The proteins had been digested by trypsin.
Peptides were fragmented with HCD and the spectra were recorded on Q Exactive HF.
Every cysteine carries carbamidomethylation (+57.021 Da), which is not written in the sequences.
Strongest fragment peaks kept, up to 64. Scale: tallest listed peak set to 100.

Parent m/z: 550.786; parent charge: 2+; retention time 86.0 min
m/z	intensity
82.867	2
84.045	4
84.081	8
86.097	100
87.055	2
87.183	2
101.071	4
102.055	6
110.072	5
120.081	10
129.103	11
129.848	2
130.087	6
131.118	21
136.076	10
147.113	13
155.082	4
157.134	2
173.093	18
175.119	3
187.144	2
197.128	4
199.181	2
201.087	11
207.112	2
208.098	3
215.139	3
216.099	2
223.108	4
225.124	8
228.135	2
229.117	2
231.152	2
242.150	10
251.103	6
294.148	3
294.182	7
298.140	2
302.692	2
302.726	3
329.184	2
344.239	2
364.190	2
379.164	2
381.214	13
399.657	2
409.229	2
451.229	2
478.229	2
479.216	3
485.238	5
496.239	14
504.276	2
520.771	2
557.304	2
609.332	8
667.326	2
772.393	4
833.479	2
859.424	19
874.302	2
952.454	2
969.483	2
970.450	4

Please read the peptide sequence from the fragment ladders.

The precursor has m/z 550.786 and charge 2+, which gives a neutral mass of 1099.557 Da.

The y ions, taken from the C-terminus, build up from water plus a proton (19.018):
y1 147.113: +128.095 = K
y2 294.182: +147.069 = F
y3 381.214: +87.032 = S
y4 496.239: +115.025 = D
y5 609.332: +113.093 = L/I
y6 772.393: +163.061 = Y
y7 859.424: +87.031 = S
MH+ exceeds the last y ion by 241.14, corresponding to a gap that fits L/I + Q (order open)

b series, read from the N-terminus, beginning at a proton (1.007):
b2 242.150: +241.143 = a gap that fits L/I + Q (order open)
b3 329.184: +87.034 = S

So far the sequence reads [241.143 Da]SYLDSFK, with masses in place of the unread parts. Mass does not tell L from I, so L stands for either.

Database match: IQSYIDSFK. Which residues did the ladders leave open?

IQ weighs 241.143, for the gap of 241.143.
Total: 1099.555 Da calculated, 1099.557 Da from the precursor.

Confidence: 99%
Peak identities: L/I immonium at 86.097; y7 at 859.424; y4 at 496.239; y1 at 147.113; y3 at 381.214; y1-H2O at 129.103; b2 at 242.150; F immonium at 120.081; Y immonium at 136.076; b2-NH3 at 225.124; K-NH3 immonium at 84.081; y5 at 609.332; y2 at 294.182; y1-NH3 at 130.087; internal SY at 251.103; y8-H2O^2 at 485.238; Q immonium at 101.071; y6 at 772.393; Q-NH3 immonium at 84.045; internal SY-CO at 223.108; y8-NH3 at 970.450; y4-NH3 at 479.216; internal QS at 216.099; b3 at 329.184; y4-H2O at 478.229; internal ID at 229.117; y3-NH3 at 364.190; y8-H2O at 969.483; internal QSY at 379.164